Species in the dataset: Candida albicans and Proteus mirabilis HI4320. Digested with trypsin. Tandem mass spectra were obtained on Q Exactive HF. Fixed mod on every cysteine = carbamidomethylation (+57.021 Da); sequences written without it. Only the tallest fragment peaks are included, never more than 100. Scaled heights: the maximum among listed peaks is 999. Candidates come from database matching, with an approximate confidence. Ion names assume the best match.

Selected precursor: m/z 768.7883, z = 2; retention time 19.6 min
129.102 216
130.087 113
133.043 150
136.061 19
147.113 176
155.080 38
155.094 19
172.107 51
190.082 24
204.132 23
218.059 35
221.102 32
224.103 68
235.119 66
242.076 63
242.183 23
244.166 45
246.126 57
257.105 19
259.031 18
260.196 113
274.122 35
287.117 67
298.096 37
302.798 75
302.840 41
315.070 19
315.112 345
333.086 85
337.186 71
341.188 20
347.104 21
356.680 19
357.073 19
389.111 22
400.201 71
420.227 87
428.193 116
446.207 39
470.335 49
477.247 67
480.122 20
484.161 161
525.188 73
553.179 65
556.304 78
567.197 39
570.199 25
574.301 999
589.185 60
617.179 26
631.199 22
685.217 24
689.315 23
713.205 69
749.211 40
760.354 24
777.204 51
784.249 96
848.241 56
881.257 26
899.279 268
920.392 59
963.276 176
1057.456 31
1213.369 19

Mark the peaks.
y1 +K (147.113), y2 +L (260.196), y3 +C (420.227), y4 +G (477.247), y5 +P (574.301), y7 +AD (760.354), y8 +C (920.392), y9 +H (1057.456), b3 +DGC (333.086), b4 +M(ox) (480.122), b5 +H (617.179), b6 +C (777.204), b6 2+ (389.111), b7 +A (848.241), b8 +D (963.276), y1-H2O (129.102), y1-NH3 (130.087), y2-H2O (242.183), b3-H2O (315.070), b5-CH4SO (553.179), b7-CH4SO (784.249), b8-CH4SO (899.279), a5 (589.185), a6 (749.211), int(PG) (155.080), int(GC) (218.059), int(CL-CO) (246.126), int(CL) (274.122), int(HC) (298.096), int(PGC) (315.112), int(CAD) (347.104), int(PGCL) (428.193), int(HCAD) (484.161), immonium C(cam) (133.043)

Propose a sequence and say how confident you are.
* DGCM(ox)HCADPGCLK: confident, 99%

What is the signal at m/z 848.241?
m/z 848.241 is labelled b7, which refers to the first 7 residues (DGCMHCA), charge 1+.

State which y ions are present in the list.
y1, y2, y3, y4, y5, y7, y8 and y9.